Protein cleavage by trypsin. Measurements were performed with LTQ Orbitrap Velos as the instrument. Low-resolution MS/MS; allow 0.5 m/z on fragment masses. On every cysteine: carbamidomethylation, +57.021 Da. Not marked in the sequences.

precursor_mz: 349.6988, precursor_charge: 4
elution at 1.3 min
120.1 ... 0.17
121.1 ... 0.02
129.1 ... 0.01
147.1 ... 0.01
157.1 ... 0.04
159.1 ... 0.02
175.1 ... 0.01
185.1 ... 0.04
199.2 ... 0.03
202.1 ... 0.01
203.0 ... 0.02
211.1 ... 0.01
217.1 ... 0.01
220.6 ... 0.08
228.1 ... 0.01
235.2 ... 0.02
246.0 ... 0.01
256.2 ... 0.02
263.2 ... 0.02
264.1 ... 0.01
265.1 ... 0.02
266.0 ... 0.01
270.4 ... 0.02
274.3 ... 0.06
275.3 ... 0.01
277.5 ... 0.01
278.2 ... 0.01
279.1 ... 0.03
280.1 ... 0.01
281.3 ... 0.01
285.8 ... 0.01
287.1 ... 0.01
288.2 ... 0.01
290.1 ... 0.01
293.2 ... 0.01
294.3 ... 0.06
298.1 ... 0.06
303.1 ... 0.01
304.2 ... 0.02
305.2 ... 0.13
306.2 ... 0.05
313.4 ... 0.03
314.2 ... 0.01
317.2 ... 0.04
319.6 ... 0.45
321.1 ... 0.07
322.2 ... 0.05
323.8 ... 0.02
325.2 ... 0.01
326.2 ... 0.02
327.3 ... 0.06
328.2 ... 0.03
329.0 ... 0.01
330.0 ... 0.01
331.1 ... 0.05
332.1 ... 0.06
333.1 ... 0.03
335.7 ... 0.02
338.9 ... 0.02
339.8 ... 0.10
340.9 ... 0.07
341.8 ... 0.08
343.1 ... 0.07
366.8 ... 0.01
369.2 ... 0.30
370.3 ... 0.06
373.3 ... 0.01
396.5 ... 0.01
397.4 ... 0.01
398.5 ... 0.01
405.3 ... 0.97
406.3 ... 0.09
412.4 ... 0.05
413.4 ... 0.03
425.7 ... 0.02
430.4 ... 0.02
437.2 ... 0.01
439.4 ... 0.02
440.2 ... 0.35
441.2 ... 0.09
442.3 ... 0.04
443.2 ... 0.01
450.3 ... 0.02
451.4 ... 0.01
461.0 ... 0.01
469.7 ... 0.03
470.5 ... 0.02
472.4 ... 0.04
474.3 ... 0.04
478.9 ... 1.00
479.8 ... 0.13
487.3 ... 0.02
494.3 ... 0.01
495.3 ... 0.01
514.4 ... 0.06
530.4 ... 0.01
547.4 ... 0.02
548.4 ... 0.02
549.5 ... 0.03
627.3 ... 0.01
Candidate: ALLAAFDFPFRK
Match confidence: 99%
Share of listed intensity explained: 57%
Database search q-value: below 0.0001
Neutral mass: 1394.766 Da
Interpreted peaks: 120.1 is immonium F, 185.1 is b2, 298.1 is b3, 319.6 is y7^3, 369.2 is b4, 370.3 is b4 13C, 405.3 is y6^2, 440.2 is b5, 441.2 is b5 13C, 478.9 is y7^2